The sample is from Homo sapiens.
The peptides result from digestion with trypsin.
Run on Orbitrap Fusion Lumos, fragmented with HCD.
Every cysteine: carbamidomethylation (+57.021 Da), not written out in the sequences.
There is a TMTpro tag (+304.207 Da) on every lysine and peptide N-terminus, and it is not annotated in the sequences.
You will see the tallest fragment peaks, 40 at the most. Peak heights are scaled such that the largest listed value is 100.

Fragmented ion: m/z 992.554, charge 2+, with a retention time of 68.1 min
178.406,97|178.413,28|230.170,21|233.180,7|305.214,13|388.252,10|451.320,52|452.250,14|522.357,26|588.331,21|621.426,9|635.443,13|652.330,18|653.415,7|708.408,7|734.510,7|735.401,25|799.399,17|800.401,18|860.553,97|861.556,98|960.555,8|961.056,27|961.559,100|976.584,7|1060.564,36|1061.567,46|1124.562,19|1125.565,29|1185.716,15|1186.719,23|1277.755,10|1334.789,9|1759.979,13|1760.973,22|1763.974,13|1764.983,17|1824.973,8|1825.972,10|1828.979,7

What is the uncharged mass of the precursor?
Taking the proton mass 1.00728 off the m/z and then multiplying by 2 gives 1983.093 Da.

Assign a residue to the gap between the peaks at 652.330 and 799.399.
The spacing comes out at 147.069. That corresponds to phenylalanine (F), residue mass 147.068.

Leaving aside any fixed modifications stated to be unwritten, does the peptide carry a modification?
Yes, namely oxidation on M1.

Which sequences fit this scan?
* M(+15.99)AEFPLDPQLAK (confidence 99%)

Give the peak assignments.
- y5 13C, 861.556
- y5, 860.553
- y1, 451.320
- b7-CH4SO 13C, 1061.567
- b7-CH4SO, 1060.564
- y2, 522.357
- b4-CH4SO, 735.401
- b3-CH4SO, 588.331
- b7, 1124.562
- b3, 652.330
- b4, 799.399
- y8, 1185.716
- b1, 452.250
- cleaved tag, 305.214
- y3, 635.443
- precursor-CH4SO 2+, 960.555

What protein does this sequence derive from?
ATP-dependent RNA helicase DHX15 (DHX15, O43143), residues 562 to 573.

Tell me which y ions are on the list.
y1, y2, y3, y5 and y8.

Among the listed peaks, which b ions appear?
b1, b3, b4 and b7.